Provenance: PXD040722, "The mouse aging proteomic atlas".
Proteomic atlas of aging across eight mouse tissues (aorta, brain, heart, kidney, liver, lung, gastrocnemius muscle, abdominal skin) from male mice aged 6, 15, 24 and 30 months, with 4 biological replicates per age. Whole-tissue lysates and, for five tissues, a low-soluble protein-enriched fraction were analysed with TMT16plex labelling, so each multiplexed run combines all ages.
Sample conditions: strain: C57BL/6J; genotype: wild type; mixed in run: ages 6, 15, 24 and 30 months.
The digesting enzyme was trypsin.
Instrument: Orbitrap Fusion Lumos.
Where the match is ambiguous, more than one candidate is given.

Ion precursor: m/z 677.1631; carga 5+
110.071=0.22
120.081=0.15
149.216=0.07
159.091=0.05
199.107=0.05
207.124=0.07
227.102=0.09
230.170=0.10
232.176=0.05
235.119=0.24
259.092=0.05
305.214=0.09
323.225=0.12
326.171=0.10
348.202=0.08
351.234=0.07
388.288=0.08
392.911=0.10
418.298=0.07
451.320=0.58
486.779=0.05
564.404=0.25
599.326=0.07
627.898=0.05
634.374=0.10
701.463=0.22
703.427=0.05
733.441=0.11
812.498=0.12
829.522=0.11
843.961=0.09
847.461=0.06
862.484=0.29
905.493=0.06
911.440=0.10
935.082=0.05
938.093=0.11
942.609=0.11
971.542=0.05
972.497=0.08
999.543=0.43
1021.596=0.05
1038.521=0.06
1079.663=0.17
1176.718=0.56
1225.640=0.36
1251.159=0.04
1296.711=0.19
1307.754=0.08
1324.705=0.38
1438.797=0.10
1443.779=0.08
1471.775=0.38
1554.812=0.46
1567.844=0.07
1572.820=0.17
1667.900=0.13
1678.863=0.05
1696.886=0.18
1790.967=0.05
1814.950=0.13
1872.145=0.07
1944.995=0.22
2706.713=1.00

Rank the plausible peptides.
- [+304.2071]-TEVVEHPEVFTIEEMMPHIQHLK[+304.2071] | 99%

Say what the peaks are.
110.071 is Imm-H | 120.081 is Imm-F | 199.107 is int. PE-CO | 207.124 is int. HP-CO | 227.102 is int. PE | 235.119 is int. HP | 259.092 is int. EE | 305.214 is intact tag | 326.171 is int. PEV | 348.202 is int. PHI | 351.234 is y3²⁺ | 392.911 is y7³⁺ | 451.320 is y1 | 564.404 is y2 | 634.374 is b3 | 701.463 is y3 | 733.441 is b4 | 812.498 is y4-NH3 | 829.522 is y4 | 862.484 is b5 | 905.493 is y12²⁺ | 942.609 is y5 | 971.542 is a6 | 972.497 is b14²⁺ | 999.543 is b6 | 1079.663 is y6 | 1176.718 is y7 | 1225.640 is b8 | 1296.711 is a9 | 1307.754 is y8 | 1324.705 is b9 | 1438.797 is y9 | 1443.779 is a10 | 1471.775 is b10 | 1554.812 is b11-H2O | 1567.844 is y10 | 1572.820 is b11 | 1667.900 is b12-H2O | 1678.863 is y11-H2O | 1696.886 is y11 | 1814.950 is b13

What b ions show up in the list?
b3, b4, b5, b6, b8, b9, b10, b11, b13 and b14.

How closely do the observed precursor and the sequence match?
m/z calculated: 677.1624. Resulting error: +1.0 ppm.

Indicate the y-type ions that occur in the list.
y1, y2, y3, y4, y5, y6, y7, y8, y9, y10, y11 and y12.